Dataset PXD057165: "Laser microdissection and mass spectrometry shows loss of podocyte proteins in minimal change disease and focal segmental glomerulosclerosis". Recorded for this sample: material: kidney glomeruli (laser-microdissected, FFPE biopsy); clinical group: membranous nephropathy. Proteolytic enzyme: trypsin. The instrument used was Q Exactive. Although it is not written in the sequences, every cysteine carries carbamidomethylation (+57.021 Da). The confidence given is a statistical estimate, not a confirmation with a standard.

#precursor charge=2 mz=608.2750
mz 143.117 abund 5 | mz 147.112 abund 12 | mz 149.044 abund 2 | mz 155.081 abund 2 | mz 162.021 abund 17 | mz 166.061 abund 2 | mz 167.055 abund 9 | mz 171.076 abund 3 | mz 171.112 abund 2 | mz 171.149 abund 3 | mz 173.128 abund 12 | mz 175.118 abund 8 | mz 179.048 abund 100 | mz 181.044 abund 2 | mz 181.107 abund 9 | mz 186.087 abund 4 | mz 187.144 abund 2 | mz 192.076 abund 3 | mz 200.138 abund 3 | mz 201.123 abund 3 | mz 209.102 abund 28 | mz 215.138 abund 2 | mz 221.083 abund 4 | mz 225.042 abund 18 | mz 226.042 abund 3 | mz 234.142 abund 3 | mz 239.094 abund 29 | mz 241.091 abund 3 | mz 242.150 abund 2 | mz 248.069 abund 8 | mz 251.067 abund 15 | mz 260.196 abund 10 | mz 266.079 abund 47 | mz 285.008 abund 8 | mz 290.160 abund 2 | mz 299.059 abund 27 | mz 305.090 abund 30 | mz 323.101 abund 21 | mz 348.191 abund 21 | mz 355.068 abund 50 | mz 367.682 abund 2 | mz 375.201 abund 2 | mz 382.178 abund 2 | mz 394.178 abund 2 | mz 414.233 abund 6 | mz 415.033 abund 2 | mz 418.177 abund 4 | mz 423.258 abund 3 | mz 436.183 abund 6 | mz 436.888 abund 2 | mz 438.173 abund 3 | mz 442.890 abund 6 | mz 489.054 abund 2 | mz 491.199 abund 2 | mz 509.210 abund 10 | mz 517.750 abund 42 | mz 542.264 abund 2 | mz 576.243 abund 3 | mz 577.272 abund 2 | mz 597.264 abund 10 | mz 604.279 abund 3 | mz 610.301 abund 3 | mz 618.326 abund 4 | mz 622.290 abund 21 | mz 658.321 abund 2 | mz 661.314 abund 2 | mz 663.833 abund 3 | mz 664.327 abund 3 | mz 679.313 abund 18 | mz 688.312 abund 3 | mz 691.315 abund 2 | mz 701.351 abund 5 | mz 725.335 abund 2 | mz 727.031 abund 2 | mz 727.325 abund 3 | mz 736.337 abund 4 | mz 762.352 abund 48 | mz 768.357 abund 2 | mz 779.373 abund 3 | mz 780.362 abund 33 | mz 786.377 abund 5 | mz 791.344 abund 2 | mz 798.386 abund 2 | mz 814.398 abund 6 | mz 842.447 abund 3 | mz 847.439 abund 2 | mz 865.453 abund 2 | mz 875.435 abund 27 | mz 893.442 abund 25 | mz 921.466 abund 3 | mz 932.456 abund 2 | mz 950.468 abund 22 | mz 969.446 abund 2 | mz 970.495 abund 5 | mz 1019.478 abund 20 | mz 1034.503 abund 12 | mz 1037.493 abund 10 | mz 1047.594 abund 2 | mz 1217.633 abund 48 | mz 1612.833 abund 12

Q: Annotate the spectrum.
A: 179.048 [y1], 266.079 [y2], 323.101 [y3], 436.183 [y4], 209.102 [b2], 394.178 [b4], 509.210 [b5], 622.290 [b6], 679.313 [b7], 780.362 [b8], 893.442 [b9], 950.468 [b10], 1037.493 [b11], 248.069 [y2-H2O], 305.090 [y3-H2O], 418.177 [y4-H2O], 576.243 [y6-H2O], 491.199 [b5-H2O], 604.279 [b6-H2O], 762.352 [b8-H2O], 875.435 [b9-H2O], 932.456 [b10-H2O], 1019.478 [b11-H2O], 181.107 [a2], 865.453 [a9], 143.117 [int LG-CO], 171.112 [int LG], 186.087 [int GQ], 187.144 [int TL-CO], 215.138 [int TL], 438.173 [int HGQD]

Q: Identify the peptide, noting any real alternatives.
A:
- AHGQDLGTLGSC	0.99

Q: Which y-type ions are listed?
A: y1, y2, y3 and y4.